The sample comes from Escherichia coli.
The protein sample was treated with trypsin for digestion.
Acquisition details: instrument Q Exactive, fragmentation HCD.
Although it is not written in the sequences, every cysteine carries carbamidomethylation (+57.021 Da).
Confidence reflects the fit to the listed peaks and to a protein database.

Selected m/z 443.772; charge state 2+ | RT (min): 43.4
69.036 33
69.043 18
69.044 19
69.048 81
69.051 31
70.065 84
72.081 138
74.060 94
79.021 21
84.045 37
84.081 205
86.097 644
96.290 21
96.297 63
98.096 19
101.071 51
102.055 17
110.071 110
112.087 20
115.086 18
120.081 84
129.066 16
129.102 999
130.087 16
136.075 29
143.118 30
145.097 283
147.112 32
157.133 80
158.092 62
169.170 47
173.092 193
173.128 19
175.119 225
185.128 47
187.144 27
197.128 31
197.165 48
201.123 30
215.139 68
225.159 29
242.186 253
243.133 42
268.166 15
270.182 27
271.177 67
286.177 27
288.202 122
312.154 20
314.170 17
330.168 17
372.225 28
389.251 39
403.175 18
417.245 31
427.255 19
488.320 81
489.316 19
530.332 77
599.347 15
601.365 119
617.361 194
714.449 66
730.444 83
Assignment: TALAIELR
Estimated probability: 99%
PTMs: none; Elemental formula: C39H71N11O12; Monoisotopic mass: 885.5284 Da; Intensity explained: 39%; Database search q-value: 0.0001; From protein: tRNA dimethylallyltransferase (miaA, Q8XDN3); Organism: Escherichia coli; Neutral mass: 885.529 Da; Residues whose order the peaks leave open: T1-A2
Fragment annotation:
| m/z | ion |
|---|---|
| 86.097 | immonium L/I |
| 145.097 | a2 |
| 175.119 | y1 |
| 173.092 | b2 |
| 288.202 | y2 |
| 601.365 | y5 |
| 74.060 | a1 |
| 530.332 | y4 |
| 271.177 | y2-NH3 |
| 714.449 | y6 |
| 158.092 | y1-NH3 |
| 84.045 | immonium E-H2O |
| 417.245 | y3 |
| 286.177 | b3 |
| 112.087 | immonium R-NH3 |
| 427.255 | internal LAIE |
| 314.170 | internal AIE |
| 102.055 | immonium E |
| 268.166 | b3-H2O |